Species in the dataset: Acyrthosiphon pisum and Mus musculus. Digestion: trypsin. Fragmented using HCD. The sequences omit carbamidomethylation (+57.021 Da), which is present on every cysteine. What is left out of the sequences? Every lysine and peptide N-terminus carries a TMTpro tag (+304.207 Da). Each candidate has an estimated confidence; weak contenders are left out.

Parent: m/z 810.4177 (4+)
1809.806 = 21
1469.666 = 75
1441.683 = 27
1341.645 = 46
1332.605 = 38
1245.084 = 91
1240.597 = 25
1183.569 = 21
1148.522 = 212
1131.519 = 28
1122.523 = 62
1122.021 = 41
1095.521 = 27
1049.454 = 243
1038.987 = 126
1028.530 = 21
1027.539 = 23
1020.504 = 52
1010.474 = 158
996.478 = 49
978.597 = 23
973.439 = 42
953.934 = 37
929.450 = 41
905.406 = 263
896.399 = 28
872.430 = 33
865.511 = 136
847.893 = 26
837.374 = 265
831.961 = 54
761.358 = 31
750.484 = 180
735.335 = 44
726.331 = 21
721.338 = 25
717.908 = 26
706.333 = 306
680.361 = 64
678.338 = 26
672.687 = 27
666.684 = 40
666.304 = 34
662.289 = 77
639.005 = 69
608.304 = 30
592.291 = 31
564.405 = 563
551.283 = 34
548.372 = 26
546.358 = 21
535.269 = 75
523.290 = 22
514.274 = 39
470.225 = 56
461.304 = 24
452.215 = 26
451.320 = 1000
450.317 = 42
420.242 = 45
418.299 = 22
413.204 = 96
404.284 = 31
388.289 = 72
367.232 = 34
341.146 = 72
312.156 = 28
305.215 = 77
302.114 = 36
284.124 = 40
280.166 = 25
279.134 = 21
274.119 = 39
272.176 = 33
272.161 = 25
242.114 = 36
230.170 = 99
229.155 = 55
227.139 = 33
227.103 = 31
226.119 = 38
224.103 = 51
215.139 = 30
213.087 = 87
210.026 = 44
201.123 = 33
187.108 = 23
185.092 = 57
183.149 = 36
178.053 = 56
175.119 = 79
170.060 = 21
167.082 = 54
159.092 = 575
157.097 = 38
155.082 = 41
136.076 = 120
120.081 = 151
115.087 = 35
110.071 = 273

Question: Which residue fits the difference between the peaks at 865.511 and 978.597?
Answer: The gap amounts to 113.086; the matching residue is leucine or isoleucine (L/I) at residue mass 113.084.

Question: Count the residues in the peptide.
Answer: Peptide length = 24 residues.

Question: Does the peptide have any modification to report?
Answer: No modification to report.

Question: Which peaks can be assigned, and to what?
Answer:
* 451.320 = y1 +K
* 564.405 = y2 +L
* 750.484 = y3 +W
* 865.511 = y4 +D
* 978.597 = y5 +L
* 420.242 = b1 +D
* 535.269 = b2 +D
* 592.291 = b3 +G
* 706.333 = b4 +N
* 837.374 = b5 +M
* 1049.454 = b7 +PD
* 1148.522 = b8 +V
* 1332.605 = b10 +PS
* 1469.666 = b11 +H
* 735.335 = b11++
* 847.893 = b13++ +PQ
* 1809.806 = b14 +D
* 905.406 = b14++
* 953.934 = b15++ +P
* 1010.474 = b16++ +L
* 1038.987 = b17++ +G
* 1245.084 = b21++
* 367.232 = y3-NH3++
* 726.331 = b11-H2O++
* 896.399 = b14-H2O++
* 1122.021 = b19-H2O++
* 1122.523 = b19-NH3++
* 678.338 = a4
* 155.082 = internal GP
* 157.097 = internal PS-CO
* 167.082 = internal PS-H2O
* 185.092 = internal PS
* 201.123 = internal SL
* 213.087 = internal PD
* 224.103 = internal GPS-H2O
* 226.119 = internal PQ
* 242.114 = internal GPS
* 274.119 = internal DW-CO
* 302.114 = internal DW
* 312.156 = internal PDV
* 341.146 = internal PQD
* 413.204 = internal PSLD
* 551.283 = internal PQDPL
* 608.304 = internal PQDPLG
* 662.289 = internal PSHPQD
* 110.071 = Imm-H
* 159.092 = Imm-W
* 305.215 = tag ion

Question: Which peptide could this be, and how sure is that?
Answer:
1) DDGNMPDVPSHPQDPLGPSLDWLK | 99%

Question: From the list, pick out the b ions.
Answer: b1, b2, b3, b4, b5, b7, b8, b10, b11, b13, b14, b15, b16, b17 and b21.

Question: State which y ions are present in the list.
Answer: y1, y2, y3, y4 and y5.